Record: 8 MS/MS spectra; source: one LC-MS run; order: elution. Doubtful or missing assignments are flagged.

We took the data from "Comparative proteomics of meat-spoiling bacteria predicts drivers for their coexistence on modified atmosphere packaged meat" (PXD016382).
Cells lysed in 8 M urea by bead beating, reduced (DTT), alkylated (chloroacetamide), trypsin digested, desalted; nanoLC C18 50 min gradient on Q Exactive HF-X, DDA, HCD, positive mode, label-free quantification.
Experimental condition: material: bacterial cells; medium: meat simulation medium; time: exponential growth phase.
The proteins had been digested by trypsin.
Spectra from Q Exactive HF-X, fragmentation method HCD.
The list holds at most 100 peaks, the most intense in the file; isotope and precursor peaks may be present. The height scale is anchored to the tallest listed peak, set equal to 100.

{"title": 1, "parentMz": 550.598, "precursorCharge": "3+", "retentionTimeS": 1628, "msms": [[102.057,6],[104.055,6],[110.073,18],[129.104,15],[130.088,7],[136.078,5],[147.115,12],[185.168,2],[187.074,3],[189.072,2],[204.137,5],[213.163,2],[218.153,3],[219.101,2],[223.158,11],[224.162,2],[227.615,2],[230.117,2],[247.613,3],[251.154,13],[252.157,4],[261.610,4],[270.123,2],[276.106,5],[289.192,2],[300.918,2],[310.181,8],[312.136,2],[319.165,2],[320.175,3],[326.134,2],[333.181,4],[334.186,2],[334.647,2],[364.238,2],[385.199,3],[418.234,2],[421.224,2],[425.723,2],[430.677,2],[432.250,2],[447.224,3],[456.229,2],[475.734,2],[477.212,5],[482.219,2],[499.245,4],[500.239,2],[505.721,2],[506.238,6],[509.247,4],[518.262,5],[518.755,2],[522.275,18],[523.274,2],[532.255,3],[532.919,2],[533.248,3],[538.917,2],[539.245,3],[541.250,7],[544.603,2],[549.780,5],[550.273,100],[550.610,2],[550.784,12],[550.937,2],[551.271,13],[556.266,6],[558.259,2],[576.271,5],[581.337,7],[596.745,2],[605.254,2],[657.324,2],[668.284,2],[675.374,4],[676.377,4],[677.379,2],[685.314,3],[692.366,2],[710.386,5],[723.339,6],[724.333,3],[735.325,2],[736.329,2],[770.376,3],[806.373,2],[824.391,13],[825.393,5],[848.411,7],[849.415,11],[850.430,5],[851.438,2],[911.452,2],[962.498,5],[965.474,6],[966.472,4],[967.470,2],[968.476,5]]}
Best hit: GRGNNGEDGT[Dehydrated]EGTIYK
Estimated probability: 0.65
Runners-up: GRGNNGED[Dehydrated]GTEGTIYK (prob. 0.20)
Protein match: Lipid II isoglutaminyl synthase (glutamine-hydrolyzing) subunit GatD (gatD, A0A2X0RZ09)
Identified fragments under the best match:
ion	m/z
immonium E	102.057
y1-H2O	129.104
y1-NH3	130.088
immonium Y	136.078
y1	147.115
b6-NH3 2+	270.123
y2	310.181
b7-NH3 2+	334.647
b4	385.199
y8 2+	425.723
b5-NH3	482.219
b5	499.245
y10-NH3 2+	539.245
b6	556.266
y11 2+	576.271
y5	581.337
b13-H2O 2+	605.254
b7-NH3	668.284
b7	685.314
y6-H2O	692.366
y6	710.386
parent 2+	825.393
y8	850.430
y8 isotope	851.438
y9	965.474
y9 isotope	966.472
y9 2nd isotope	967.470

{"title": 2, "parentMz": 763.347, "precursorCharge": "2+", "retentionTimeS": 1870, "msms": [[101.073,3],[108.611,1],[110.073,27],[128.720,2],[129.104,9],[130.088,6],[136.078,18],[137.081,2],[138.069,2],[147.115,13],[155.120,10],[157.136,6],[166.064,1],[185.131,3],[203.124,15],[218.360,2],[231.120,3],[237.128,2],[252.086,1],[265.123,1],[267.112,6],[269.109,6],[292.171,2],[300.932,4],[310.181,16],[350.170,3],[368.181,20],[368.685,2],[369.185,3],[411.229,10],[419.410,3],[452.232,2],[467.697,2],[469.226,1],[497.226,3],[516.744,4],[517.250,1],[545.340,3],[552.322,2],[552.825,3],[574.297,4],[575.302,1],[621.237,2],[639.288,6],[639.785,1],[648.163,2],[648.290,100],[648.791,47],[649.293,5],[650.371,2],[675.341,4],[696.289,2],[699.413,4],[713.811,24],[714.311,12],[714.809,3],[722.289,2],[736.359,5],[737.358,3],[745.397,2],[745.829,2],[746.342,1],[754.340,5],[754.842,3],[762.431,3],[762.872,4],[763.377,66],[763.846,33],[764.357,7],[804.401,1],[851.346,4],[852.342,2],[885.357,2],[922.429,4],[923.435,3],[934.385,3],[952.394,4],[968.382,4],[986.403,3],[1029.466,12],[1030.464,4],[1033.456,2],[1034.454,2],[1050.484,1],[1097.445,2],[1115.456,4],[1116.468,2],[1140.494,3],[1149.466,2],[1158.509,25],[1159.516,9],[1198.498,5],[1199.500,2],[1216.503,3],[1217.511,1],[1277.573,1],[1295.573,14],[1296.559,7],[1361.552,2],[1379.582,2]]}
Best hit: VMHEN[Ammonia-loss]GAETYTYK
Estimated probability: 0.70
Identified fragments:
ion	m/z
immonium H	110.073
y1-H2O	129.104
y1-NH3	130.088
immonium Y	136.078
immonium Y isotope	137.081
y1	147.115
a2	203.124
b2	231.120
TY-CO internal	237.128
TY internal	265.123
HE internal	267.112
MH internal	269.109
y2-H2O	292.171
y2	310.181
b3-H2O	350.170
b3	368.181
b3 isotope	369.185
y3	411.229
b9-H2O 2+	467.697
a4	469.226
b4	497.226
y4	574.297
y4 isotope	575.302
y11-H2O 2+	639.288
y11-H2O 2+ isotope	639.785
y11 2+	648.290
y11 2+ isotope	648.791
y11 2+ 2nd isotope	649.293
y5	675.341
y12 2+	713.811
y12 2+ isotope	714.311
y12 2+ 2nd isotope	714.809
parent-H2O 2+	754.340
parent-H2O 2+ isotope	754.842
b8	851.346
b8 isotope	852.342
b9-H2O	934.385
b9	952.394
y9	1029.466
y9 isotope	1030.464
b10-H2O	1097.445
b10	1115.456
b10 isotope	1116.468
y10-H2O	1140.494
y10	1158.509
y10 isotope	1159.516
b11-H2O	1198.498
b11-H2O isotope	1199.500
b11	1216.503
b11 isotope	1217.511
y11-H2O	1277.573
y11	1295.573
b12-H2O	1361.552
b12	1379.582

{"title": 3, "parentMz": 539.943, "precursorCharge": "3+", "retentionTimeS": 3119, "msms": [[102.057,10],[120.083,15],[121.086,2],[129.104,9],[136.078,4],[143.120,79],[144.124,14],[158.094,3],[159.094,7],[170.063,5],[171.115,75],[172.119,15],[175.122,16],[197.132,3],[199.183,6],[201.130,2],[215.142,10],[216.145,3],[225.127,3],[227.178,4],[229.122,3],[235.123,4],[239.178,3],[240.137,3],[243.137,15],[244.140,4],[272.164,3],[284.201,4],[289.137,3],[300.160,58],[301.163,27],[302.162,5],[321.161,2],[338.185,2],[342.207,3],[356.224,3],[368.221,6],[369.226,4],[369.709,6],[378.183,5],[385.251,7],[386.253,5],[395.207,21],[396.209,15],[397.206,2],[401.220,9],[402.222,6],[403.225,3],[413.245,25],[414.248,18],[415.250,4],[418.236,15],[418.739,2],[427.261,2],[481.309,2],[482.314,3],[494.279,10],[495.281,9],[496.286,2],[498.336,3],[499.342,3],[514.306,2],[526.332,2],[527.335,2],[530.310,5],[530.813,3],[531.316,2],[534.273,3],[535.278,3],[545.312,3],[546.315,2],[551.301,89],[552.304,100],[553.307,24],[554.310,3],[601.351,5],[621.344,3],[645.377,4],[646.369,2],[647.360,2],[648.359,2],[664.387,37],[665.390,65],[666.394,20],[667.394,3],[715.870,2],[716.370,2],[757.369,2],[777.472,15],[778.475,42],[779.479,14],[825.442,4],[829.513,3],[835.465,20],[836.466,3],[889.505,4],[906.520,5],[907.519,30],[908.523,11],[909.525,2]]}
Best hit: none found

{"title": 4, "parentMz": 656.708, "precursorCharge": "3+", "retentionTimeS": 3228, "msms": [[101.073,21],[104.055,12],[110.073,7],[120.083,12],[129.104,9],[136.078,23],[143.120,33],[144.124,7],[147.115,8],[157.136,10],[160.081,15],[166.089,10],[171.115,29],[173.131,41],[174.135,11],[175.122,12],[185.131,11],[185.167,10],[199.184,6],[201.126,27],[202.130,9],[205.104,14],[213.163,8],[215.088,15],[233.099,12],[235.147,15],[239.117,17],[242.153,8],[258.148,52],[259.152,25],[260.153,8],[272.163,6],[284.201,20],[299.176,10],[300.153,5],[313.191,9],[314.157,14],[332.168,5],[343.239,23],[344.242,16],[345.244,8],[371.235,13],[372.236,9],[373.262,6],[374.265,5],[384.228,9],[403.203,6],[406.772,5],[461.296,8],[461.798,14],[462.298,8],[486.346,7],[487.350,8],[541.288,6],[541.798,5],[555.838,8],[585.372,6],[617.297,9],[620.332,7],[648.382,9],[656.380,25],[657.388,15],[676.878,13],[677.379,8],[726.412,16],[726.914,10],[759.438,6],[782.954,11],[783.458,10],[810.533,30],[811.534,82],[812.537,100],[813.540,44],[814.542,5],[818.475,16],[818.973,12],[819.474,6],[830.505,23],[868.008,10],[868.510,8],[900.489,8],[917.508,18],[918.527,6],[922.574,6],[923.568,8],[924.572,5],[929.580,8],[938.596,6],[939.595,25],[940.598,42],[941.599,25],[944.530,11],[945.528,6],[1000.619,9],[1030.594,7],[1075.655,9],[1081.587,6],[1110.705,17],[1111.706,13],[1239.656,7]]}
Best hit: MTVAIVIGTHGASAEQLLR with an M+1 precursor
Estimated probability: 0.99
Monoisotopic mass: 1966.0670 Da | Share of listed intensity explained: 19% | Bond coverage: 10 of 18 | Protein match: Fructose-specific PTS enzymes: IIA component (levD, A0A2X0QKG5) | Order not shown by the fragments: G8-T9, G11-L18
Identified fragments:
ion	m/z
immonium Q	101.073
immonium M	104.055
immonium H	110.073
y1	175.122
a2	205.104
b2-H2O	215.088
b2	233.099
b3-H2O	314.157
b3	332.168
b4	403.203
y12 2+	620.332
y13 2+	676.878
y13 2+ isotope	677.379
y14 2+	726.412
y14 2+ isotope	726.914
y15 2+	782.954
y15 2+ isotope	783.458
y16 2+	818.475
y16 2+ isotope	818.973
y16 2+ 2nd isotope	819.474
y17 2+	868.008
y17 2+ isotope	868.510
y18 2+	918.527
y9	944.530
y9 isotope	945.528
y10	1081.587
y12	1239.656

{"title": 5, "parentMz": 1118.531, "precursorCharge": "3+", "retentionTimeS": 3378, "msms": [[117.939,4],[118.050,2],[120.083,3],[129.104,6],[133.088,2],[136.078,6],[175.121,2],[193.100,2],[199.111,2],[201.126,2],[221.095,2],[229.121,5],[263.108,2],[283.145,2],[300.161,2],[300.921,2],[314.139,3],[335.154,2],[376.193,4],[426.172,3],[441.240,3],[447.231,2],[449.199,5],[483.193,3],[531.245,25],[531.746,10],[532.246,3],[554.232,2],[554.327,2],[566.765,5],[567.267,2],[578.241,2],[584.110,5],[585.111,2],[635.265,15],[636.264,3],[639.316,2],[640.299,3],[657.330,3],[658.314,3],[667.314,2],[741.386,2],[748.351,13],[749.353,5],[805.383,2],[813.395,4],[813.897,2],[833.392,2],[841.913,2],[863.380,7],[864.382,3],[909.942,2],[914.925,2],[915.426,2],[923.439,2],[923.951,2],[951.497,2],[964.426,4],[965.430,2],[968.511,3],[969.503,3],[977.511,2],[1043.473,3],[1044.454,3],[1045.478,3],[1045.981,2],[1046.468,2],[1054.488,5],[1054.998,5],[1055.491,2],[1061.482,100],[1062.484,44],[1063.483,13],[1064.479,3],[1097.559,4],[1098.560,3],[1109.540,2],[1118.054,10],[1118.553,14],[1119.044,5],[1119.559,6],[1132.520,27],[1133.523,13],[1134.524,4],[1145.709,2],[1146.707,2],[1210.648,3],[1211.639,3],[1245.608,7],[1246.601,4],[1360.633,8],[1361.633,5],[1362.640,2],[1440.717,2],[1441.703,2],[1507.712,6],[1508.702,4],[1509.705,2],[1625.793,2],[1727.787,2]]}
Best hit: LDENGKPTLELN[Deamidated]DNAGYFDLAPTDLGENC[Carbamidomethyl]R with an M+1 precursor
Estimated probability: 0.85
Monoisotopic mass: 3351.5201 Da | Share of listed intensity explained: 82% | Bond coverage: 21 of 29 | Protein match: Glutamine synthetase (glnA, A0A1D2LWE1) | Order not shown by the fragments: L1-D2, E3-K6, P7-L9, N12-D13, N14-A15
Identified fragments:
ion	m/z
immonium F	120.083
immonium Y	136.078
y1	175.121
GY-CO internal	193.100
PT internal	199.111
a2	201.126
GY internal	221.095
b2	229.121
FD internal	263.108
DLA internal	300.161
PTD internal	314.139
y2	335.154
FDL internal	376.193
YFD internal	426.172
PTLE internal	441.240
FDLA internal	447.231
y3	449.199
GYFD internal	483.193
y9 2+	531.245
y9 2+ isotope	531.746
y9 2+ 2nd isotope	532.246
PTLEL internal	554.327
y10 2+	566.765
y10 2+ isotope	567.267
y4	578.241
y5	635.265
y5 isotope	636.264
b6-H2O	639.316
b6-NH3	640.299
b6	657.330
y6	748.351
y6 isotope	749.353
b15 2+	813.395
b15 2+ isotope	813.897
b16-NH3 2+	833.392
b16 2+	841.913
y7	863.380
y7 isotope	864.382
b17-NH3 2+	914.925
b17-NH3 2+ isotope	915.426
b17 2+	923.439
b9-NH3	951.497
y8	964.426
y8 isotope	965.430
b9	968.511
y9-H2O	1043.473
y9-NH3	1044.454
b19-H2O 2+	1045.478
b19-H2O 2+ isotope	1045.981
b19 2+	1054.488
b19 2+ isotope	1054.998
b19 2+ 2nd isotope	1055.491
y9	1061.482
y9 isotope	1062.484
y9 2nd isotope	1063.483
y9 3rd isotope	1064.479
b10	1097.559
b10 isotope	1098.560
y10	1132.520
y10 isotope	1133.523
y10 2nd isotope	1134.524
b11	1210.648
y11	1245.608
y11 isotope	1246.601
y12	1360.633
y12 isotope	1361.633
y12 2nd isotope	1362.640
b13	1440.717
y13	1507.712
b15	1625.793
y15	1727.787

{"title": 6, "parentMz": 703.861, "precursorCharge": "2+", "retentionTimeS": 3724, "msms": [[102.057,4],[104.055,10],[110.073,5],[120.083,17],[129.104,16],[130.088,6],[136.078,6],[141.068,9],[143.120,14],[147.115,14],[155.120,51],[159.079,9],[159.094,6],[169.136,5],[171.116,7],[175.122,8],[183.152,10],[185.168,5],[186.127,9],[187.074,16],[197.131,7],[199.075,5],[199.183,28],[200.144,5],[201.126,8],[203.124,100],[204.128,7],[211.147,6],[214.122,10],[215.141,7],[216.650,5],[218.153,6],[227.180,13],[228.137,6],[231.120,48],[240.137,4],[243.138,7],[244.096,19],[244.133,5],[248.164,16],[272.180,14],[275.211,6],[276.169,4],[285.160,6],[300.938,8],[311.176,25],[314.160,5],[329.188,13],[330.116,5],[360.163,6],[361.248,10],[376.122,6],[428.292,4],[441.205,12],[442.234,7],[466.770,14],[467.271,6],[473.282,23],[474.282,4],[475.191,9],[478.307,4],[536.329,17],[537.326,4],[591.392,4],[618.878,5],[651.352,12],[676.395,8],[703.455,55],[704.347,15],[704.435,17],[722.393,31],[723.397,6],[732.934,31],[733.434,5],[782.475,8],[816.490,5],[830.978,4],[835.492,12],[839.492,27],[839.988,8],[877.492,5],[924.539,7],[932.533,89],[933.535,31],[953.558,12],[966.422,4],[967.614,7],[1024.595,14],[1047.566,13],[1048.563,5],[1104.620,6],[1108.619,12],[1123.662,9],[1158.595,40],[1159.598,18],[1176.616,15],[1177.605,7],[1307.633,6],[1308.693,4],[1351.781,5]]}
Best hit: VMT[Formyl]DPIADFLTR
Estimated probability: 0.90
Monoisotopic mass: 1405.6912 Da | Share of listed intensity explained: 40% | Bond coverage: 10 of 11 | Order not shown by the fragments: F9-L10
Identified fragments:
ion	m/z
immonium M	104.055
immonium F	120.083
y1	175.122
a2	203.124
a2 isotope	204.128
b2	231.120
y2	276.169
b3	360.163
MT[Formyl]D internal	376.122
y8 2+	466.770
y8 2+ isotope	467.271
b4	475.191
y4	536.329
y5	651.352
y6	722.393
y6 isotope	723.397
y7	835.492
y8	932.533
y8 isotope	933.535
y9	1047.566
y9 isotope	1048.563
y10-H2O	1158.595
y10-H2O isotope	1159.598
y10	1176.616
y11	1307.633

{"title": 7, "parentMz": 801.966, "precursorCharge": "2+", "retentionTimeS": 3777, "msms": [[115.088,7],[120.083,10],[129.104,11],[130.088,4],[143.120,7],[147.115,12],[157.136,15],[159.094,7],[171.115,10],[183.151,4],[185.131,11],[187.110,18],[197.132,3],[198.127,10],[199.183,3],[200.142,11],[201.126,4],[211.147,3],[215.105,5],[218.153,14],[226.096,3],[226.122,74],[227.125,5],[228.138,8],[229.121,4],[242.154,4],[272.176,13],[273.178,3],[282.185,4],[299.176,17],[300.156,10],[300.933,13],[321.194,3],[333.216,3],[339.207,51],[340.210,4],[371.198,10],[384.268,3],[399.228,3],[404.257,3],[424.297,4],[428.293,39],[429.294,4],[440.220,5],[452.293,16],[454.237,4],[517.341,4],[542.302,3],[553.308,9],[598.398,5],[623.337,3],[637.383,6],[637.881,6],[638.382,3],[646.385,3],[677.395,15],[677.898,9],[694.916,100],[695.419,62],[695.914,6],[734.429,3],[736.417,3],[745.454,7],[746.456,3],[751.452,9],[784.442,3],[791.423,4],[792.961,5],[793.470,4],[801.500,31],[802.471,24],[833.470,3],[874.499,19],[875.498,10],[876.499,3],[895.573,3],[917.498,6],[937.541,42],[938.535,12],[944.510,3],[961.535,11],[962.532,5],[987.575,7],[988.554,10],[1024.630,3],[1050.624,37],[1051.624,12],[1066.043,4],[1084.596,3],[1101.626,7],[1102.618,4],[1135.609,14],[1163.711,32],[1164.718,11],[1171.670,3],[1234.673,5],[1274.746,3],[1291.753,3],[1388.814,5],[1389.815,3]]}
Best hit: DVPQLIWH[Oxidation]GLPLAK
Estimated probability: 0.70
Identified fragments:
ion	m/z
y1-H2O	129.104
y1-NH3	130.088
GL-CO internal	143.120
y1	147.115
LA-CO internal	157.136
immonium W	159.094
GL internal	171.115
LP-CO internal	183.151
LA internal	185.131
a2	187.110
VP internal	197.132
PQ-CO internal	198.127
y2-H2O	200.142
y2-NH3	201.126
LP internal	211.147
b2	215.105
y2	218.153
PQ internal	226.122
PQ internal isotope	227.125
QL internal	242.154
PLA internal	282.185
PQL internal	339.207
PQL internal isotope	340.210
y4	428.293
y4 isotope	429.294
b4	440.220
PQLI internal	452.293
b5	553.308
y6	598.398
y11 2+	646.385
y12 2+	694.916
y12 2+ isotope	695.419
y7-NH3	734.429
y7	751.452
parent-H2O 2+	792.961
y8	937.541
y9	1050.624
y9 isotope	1051.624
y10	1163.711
y10 isotope	1164.718
y11-NH3	1274.746
y11	1291.753
y12	1388.814
y12 isotope	1389.815

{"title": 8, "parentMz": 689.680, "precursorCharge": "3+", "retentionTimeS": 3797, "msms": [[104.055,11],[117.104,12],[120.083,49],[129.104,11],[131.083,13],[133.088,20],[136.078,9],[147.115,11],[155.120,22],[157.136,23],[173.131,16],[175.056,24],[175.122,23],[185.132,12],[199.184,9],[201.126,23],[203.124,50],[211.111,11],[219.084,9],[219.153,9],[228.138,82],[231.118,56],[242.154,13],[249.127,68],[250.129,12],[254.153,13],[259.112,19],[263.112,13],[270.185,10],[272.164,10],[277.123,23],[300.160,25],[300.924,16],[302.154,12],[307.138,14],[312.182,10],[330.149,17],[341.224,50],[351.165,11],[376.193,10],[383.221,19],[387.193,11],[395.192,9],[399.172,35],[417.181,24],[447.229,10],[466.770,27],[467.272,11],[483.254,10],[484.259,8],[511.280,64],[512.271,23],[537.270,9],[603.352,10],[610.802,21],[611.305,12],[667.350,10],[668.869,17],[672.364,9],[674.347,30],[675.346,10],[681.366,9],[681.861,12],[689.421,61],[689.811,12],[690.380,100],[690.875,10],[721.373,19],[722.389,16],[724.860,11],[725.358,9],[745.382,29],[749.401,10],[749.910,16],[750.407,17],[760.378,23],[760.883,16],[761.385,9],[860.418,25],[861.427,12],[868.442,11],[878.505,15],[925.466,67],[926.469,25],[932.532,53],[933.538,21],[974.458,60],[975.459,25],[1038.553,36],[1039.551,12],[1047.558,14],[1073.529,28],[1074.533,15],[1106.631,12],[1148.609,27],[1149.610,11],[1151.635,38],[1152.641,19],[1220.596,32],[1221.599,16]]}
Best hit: not identified